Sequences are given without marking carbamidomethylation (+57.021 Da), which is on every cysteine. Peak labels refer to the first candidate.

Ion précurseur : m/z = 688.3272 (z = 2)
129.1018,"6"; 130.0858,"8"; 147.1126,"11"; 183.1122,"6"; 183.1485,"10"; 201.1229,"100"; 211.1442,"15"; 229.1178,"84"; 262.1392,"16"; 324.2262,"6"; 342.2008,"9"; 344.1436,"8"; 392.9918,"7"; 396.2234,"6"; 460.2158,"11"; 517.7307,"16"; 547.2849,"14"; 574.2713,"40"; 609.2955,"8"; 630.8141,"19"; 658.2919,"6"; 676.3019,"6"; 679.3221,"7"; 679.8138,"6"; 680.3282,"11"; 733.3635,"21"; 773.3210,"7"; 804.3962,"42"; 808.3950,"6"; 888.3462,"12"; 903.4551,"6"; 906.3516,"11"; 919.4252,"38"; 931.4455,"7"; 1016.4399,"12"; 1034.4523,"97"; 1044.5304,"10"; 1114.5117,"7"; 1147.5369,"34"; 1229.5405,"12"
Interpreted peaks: y1 +K = 147.1126 | y2 +D = 262.1392 | y4 +RE = 547.2849 | y5 +W = 733.3635 | y6 +A = 804.3962 | y7 +D = 919.4252 | y7++ = 460.2158 | y8 +D = 1034.4523 | y8++ = 517.7307 | y9 +I = 1147.5369 | y9++ = 574.2713 | y10++ +L = 630.8141 | b2 +DL = 229.1178 | b3 +I = 342.2008 | b9 = 1114.5117 | b10 +D = 1229.5405 | y1-H2O = 129.1018 | y1-NH3 = 130.0858 | y8-H2O = 1016.4399 | a2 = 201.1229 | parent-H2O++ = 679.3221 | parent-NH3++ = 679.8138 | int IDD = 344.1436
Candidate: DLIDDAWREDK
Probability: 99%
Monoisotopic mass: 1374.6416 Da | Explained intensity: 81% | Precursor neutral mass: 1374.640 Da | Residues the ladder does not order: R8-E9

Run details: Sample species: Homo sapiens. Precursor fragmentation: HCD.